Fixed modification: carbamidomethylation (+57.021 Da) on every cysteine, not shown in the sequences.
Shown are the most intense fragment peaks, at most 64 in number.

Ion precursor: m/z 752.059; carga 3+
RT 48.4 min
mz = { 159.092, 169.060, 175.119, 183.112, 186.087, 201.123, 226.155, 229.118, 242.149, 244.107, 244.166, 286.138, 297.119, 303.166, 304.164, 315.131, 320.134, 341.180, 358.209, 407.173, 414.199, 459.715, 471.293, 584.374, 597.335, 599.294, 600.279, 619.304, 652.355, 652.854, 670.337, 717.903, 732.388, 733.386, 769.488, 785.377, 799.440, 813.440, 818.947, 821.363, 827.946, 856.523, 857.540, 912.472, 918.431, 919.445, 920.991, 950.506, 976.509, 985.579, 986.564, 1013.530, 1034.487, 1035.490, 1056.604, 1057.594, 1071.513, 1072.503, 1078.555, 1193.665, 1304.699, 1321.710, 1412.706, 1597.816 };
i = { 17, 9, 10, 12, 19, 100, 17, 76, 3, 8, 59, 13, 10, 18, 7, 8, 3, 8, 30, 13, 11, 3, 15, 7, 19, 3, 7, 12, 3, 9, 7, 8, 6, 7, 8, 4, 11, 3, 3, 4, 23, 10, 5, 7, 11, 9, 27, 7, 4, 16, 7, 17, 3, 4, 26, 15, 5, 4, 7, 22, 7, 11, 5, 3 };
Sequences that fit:
- VEGQWGYIQHAESGKIINPK (99%)
Mods: none
Molecular formula: C102H156N28O30
Matched intensity: 77%
Source protein: Uncharacterized protein (DPMN_089093, A0A9D4KVR5)
Species: Dreissena polymorpha
Stretches of unproven order: V1-E2, G14-K15, P19-K20
Fragment assignments: 201.123 -> a2, 229.118 -> b2, 244.166 -> y2, 358.209 -> y3, 920.991 -> y16++, 1056.604 -> y10, 827.946 -> y15++, 1193.665 -> y11, 186.087 -> int(GQ), 597.335 -> y11++, 1013.530 -> y18++, 226.155 -> y2-H2O, 159.092 -> W immonium, 985.579 -> y9, 471.293 -> y4, 407.173 -> int(WGY), 286.138 -> b3, 799.440 -> y14++, 414.199 -> b4, 1321.710 -> y12, 297.119 -> int(EGQ-H2O), 856.523 -> y8, 652.854 -> y12-NH3++, 315.131 -> int(EGQ), 341.180 -> y3-NH3, 717.903 -> y13++, 769.488 -> y7, 244.107 -> int(WG), 600.279 -> b5, 912.472 -> y16-NH3++, 1304.699 -> y12-NH3, 584.374 -> y5, 976.509 -> y17-NH3++, 242.149 -> int(IQ), 652.355 -> y12-H2O++, 818.947 -> y15-H2O++

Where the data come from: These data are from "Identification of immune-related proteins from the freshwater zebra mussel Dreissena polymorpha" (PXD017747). organism=Dreissena polymorpha. Proteins were subjected to digestion with trypsin. The data come from Q Exactive HF.